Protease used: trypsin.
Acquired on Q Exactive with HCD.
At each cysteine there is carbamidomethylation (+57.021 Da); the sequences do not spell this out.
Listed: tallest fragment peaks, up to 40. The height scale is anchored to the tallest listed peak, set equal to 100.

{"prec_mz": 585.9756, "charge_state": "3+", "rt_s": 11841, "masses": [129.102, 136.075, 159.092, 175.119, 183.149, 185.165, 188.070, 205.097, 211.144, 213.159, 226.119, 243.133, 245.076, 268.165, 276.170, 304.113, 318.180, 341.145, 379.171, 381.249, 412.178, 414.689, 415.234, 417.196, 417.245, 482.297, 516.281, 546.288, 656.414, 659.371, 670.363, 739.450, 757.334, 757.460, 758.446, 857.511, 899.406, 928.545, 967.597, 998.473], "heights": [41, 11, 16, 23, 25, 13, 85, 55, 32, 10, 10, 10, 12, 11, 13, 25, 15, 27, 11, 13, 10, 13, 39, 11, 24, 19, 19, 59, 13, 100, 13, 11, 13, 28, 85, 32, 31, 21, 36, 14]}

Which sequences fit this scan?
TSDLPQDAAVVLELER
Match probability: 99%
Other contenders: n/a

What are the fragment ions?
{"175.12": "y1", "417.25": "y3", "546.29": "y4", "659.37": "y5", "758.45": "y6", "857.51": "y7", "928.55": "y8", "670.36": "y12(2+)", "304.11": "b3", "417.20": "b4", "757.33": "b7", "899.41": "b9", "998.47": "b10", "183.15": "internal LP-28", "185.17": "internal VL-28", "211.14": "internal LP", "213.16": "internal VL", "226.12": "internal PQ", "243.13": "internal LE", "341.15": "internal PQD", "412.18": "internal PQDA"}

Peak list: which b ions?
b3, b4, b7, b9 and b10.

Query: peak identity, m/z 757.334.
m/z 757.334 is labelled b7, which refers to the first 7 residues (TSDLPQD), charge 1+.

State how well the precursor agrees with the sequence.
Compared with the calculated m/z (585.9756), the error amounts to 0.0 ppm.